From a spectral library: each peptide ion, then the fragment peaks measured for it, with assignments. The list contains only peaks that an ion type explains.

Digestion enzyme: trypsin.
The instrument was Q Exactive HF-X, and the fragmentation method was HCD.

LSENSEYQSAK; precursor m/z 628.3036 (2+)
BEGIN PEAKS
(1142.515 81) "y(10)"
(1055.486 75) "y(9)"
(1037.463 20) "y(9)-H2O"
(926.434 100) "y(8)"
(909.414 15) "y(8)-NH3"
(812.384 70) "y(7)"
(725.353 38) "y(6)"
(619.794 29) "precursor-NH3²⁺"
(596.309 80) "y(5)"
(433.246 46) "y(4)"
(331.129 19) "int SEN"
(312.160 32) "b(3)-H2O"
(305.186 66) "y(3)"
(218.153 39) "y(2)"
(201.126 66) "b(2)"
(183.115 51) "b(2)-H2O"
(173.131 50) "a(2)"
(147.115 60) "y(1)"
(136.075 19) "immonium Y"
(130.088 26) "y(1)-NH3"
(129.104 72) "y(1)-H2O"
(102.057 30) "immonium E"
(101.073 15) "immonium Q"
END PEAKS
Match confidence: firm

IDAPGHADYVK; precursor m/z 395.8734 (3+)
BEGIN PEAKS
(886.448 17) "y(8)"
(789.402 21) "y(7)"
(732.379 8) "y(6)"
(595.323 13) "y(5)"
(536.769 9) "y(10)²⁺"
(479.254 14) "y(9)²⁺"
(443.730 100) "y(8)²⁺"
(434.727 6) "y(8)-H2O²⁺"
(409.250 8) "y(3)"
(366.691 20) "y(6)²⁺"
(282.149 14) "b(3)-H2O"
(246.185 6) "y(2)"
(229.120 21) "b(2)"
(201.126 23) "a(2)"
(147.115 50) "y(1)"
(136.077 98) "immonium Y"
(130.088 32) "y(1)-NH3"
(129.104 49) "y(1)-H2O"
(110.073 17) "immonium H"
END PEAKS
Match confidence: firm